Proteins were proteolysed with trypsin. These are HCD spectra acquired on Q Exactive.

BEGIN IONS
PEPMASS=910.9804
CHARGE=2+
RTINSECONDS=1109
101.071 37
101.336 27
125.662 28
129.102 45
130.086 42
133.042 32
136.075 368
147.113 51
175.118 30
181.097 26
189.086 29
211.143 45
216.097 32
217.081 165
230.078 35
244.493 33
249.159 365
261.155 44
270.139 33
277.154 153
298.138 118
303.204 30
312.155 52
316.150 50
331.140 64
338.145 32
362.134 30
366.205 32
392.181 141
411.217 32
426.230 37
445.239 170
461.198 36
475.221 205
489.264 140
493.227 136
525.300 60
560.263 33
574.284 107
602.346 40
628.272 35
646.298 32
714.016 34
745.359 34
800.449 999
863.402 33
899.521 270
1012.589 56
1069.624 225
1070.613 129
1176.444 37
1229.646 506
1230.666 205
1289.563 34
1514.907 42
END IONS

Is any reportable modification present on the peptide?
Yes, the peptide carries carbamidomethylation on C6.

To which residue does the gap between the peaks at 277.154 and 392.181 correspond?
Difference 115.027, in line with aspartate (D) (residue mass 115.027).

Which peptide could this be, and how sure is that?
#1 YIDTVC(+57.02)GLVPTLGGVEK: confident

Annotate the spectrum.
y8 800.449 | y12 1229.646 | imm(Y) 136.075 | a2 249.159 | y9 899.521 | y11 1069.624 | b4-H2O 475.221 | int. DT 217.081 | b2 277.154 | b3 392.181 | y5 489.264 | b4 493.227 | int. DTV-H2O 298.138 | b5-H2O 574.284 | int. C(+57.02)GL 331.140 | int. PTLGGV 525.300 | y10 1012.589 | y1 147.113 | int. DTV 316.150 | y1-H2O 129.102 | y1-NH3 130.086 | y6 602.346 | int. PTLGG 426.230 | imm(C(cam)) 133.042 | int. DT-CO 189.086

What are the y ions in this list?
y1, y5, y6, y8, y9, y10, y11 and y12.